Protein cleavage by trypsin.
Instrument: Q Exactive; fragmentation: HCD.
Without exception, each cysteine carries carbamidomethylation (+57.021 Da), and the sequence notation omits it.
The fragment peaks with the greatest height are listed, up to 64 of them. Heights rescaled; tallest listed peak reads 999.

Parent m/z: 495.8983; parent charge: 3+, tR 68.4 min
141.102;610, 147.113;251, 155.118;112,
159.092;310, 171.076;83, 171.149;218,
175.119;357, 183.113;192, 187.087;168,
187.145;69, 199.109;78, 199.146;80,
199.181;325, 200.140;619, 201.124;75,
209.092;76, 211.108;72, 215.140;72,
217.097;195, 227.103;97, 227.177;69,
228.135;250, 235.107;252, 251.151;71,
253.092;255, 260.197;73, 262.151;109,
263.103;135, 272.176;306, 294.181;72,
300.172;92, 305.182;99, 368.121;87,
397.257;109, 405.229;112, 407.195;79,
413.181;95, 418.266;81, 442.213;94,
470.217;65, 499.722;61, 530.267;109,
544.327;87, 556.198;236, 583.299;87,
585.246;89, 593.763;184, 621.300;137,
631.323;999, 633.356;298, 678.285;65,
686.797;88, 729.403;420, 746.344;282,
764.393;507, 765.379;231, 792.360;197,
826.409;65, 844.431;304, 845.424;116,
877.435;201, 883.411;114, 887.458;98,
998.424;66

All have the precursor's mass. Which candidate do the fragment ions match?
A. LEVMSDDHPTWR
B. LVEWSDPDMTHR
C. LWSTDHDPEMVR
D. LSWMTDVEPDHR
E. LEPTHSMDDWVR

C; LWSTDHDPEMVR.

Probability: 0.99
Annotated peaks: 159.092 = imm(W) | 175.119 = y1+ | 272.176 = a2+ | 300.172 = b2+ | 368.121 = int(DHD) | 405.229 = y3+ | 442.213 = y7++ | 499.722 = y8++ | 585.246 = y10-NH3++ | 593.763 = y10++ | 631.323 = y5+ | 678.285 = y11-NH3++ | 686.797 = y11++ | 746.344 = y6+ | 883.411 = y7+